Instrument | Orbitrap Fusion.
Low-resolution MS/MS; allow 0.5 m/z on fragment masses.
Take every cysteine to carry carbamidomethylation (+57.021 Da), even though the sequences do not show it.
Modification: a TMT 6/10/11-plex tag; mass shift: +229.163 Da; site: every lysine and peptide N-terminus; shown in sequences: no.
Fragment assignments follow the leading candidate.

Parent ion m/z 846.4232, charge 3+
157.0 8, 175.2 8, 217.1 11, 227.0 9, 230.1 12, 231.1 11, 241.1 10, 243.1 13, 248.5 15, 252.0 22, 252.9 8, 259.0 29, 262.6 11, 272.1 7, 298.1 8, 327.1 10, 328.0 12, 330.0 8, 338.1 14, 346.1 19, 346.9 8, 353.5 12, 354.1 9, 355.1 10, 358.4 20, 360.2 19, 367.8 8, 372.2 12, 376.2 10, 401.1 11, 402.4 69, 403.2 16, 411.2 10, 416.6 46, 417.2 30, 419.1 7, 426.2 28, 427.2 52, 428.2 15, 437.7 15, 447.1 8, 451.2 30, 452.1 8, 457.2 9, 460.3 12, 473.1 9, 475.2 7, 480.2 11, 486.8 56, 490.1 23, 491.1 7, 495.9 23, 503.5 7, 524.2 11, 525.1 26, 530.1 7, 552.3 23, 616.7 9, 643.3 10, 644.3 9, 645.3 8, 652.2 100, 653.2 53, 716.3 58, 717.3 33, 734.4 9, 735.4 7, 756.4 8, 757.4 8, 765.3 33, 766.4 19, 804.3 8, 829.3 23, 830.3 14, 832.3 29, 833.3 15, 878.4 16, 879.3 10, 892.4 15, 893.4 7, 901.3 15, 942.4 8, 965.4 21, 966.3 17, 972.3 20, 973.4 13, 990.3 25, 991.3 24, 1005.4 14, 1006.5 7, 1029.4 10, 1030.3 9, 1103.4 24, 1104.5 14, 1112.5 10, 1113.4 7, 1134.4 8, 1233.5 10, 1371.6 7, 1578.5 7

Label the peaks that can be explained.
y6	716.3
b3-H3PO4	427.2
b6(2+)	416.6
y6 isotope	717.3
y13-H2O(2+)	765.3
b6	832.3
a1	259.0
b3	525.1
b8	990.3
b9	1103.4
y7	829.3
y4	490.1
b8-H2O	972.3
b8-H3PO4	892.4
b3-H3PO4 isotope	428.2
b6 isotope	833.3
b9 isotope	1104.5
y7 isotope	830.3
b8-H2O isotope	973.4
y3-H2O	401.1
b4-H3PO4	524.2
y9	1029.4
b6-H3PO4	734.4
b10(2+)	616.7
y4-NH3	473.1
a6	804.3
y1-H2O	157.0
y1	175.2
b10-H3PO4	1134.4
y8	942.4
a2	330.0
y3	419.1
y4 isotope	491.1
b8-H3PO4 isotope	893.4

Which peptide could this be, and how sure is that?
GAS[+79.9663]PPISAIEEFSIIPEAPM[+15.9949]R
Certainty: very strong, 99%

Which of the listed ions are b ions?
b3, b6, b8, b9 and b10.

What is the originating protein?
Rho guanine nucleotide exchange factor 35 (ARHGEF35, A5YM69), residues 9 to 29; it is shared, with other genes numbering 1.

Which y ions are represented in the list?
y1, y3, y4, y6, y7, y8 and y9.

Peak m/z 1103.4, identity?
The identity of the m/z 1103.4 peak is b9: the first 9 residues (GASPPISAI), charge 1+.